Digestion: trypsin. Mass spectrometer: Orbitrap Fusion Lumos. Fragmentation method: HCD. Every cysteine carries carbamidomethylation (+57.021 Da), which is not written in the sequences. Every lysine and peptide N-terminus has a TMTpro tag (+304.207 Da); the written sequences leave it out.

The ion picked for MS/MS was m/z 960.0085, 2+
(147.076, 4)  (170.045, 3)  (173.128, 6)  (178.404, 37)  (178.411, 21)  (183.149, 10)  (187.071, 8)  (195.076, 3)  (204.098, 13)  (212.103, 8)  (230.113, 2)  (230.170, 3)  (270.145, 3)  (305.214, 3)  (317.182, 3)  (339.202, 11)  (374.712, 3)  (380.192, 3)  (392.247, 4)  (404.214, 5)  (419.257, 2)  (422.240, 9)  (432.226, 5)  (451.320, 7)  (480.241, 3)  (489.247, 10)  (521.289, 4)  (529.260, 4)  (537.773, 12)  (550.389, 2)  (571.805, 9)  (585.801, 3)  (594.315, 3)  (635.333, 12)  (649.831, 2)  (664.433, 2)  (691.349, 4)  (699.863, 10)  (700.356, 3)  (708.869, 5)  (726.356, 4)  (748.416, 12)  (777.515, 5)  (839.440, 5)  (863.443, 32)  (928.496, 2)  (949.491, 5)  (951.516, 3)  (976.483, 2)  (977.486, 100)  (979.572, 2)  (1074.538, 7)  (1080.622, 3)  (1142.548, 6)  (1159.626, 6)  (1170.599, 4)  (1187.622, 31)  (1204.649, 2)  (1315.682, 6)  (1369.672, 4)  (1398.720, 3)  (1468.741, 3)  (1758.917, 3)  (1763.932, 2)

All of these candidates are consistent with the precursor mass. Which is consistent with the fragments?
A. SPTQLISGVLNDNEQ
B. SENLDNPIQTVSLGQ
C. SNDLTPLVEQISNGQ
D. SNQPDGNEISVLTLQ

Selected: B, SENLDNPIQTVSLGQ.

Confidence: 99%
Matched peaks:
y1 147.076
y2-NH3 187.071
y2 204.098
internal NP 212.103
internal QT 230.113
whole tag 305.214
y3 317.182
internal PIQ 339.202
b1 392.247
y4 404.214
b2 521.289
b3 635.333
b4 748.416
b5 863.443
a6 949.491
b6 977.486
b7 1074.538
a8 1159.626
b8-NH3 1170.599
b8 1187.622
b9 1315.682
y13 1398.720